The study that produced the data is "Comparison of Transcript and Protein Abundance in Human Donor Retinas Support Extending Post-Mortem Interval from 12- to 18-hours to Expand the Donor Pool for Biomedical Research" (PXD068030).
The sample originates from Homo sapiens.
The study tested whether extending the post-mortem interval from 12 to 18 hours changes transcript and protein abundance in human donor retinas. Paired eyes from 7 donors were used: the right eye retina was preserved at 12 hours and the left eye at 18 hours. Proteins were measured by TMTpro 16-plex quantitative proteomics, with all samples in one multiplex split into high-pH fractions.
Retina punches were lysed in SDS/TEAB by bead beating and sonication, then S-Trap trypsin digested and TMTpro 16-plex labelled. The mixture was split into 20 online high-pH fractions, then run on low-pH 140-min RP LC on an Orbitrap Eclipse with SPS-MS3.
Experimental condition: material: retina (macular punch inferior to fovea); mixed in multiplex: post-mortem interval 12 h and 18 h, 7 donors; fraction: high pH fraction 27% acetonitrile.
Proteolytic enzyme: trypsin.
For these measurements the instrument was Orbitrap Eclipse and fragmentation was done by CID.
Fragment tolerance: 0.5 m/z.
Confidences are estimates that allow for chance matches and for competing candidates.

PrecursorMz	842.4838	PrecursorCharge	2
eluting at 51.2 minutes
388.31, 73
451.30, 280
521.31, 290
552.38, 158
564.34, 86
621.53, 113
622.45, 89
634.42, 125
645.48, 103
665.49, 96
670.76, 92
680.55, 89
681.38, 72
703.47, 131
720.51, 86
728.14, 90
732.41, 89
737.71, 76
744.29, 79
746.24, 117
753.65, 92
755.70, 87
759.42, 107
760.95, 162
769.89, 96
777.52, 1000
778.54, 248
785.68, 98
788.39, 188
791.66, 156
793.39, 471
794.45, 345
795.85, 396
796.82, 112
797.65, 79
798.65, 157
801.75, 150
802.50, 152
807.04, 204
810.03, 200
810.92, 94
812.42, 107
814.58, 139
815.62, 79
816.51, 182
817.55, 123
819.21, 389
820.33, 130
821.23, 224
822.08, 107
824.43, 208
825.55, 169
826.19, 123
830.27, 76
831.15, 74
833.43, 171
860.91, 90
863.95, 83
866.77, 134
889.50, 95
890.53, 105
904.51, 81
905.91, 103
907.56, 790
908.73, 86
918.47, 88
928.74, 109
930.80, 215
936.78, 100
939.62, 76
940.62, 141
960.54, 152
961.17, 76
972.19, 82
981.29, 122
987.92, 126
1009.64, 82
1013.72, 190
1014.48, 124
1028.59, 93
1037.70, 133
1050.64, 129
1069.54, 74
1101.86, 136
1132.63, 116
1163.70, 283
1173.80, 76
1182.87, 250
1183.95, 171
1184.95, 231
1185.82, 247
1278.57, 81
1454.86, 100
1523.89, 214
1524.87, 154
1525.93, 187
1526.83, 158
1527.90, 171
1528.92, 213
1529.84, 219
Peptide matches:
* [TMTpro]-TDIC[Carbamidomethyl]IPQTK[TMTpro]: 99%
Mods: a TMTpro tag on the N-terminus, carbamidomethylation on C4 and a TMTpro tag on K9
Precursor error: +0.5 ppm
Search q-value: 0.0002
From protein: Calmegin (CLGN, O14967)
Stretches of unproven order: T1-D2
Assignments: y1 at 451.30 | y2 at 552.38 | y3 at 680.55 | y4 at 777.52 | y5 at 890.53 | y6 at 1050.64 | y7 at 1163.70 | b2 at 521.31 | b3 at 634.42 | b5 at 907.56 | b7 at 1132.63 | b5-H2O at 889.50 | precursor-H2O++ at 833.43 | y4 iso1 at 778.54 | b5 iso1 at 908.73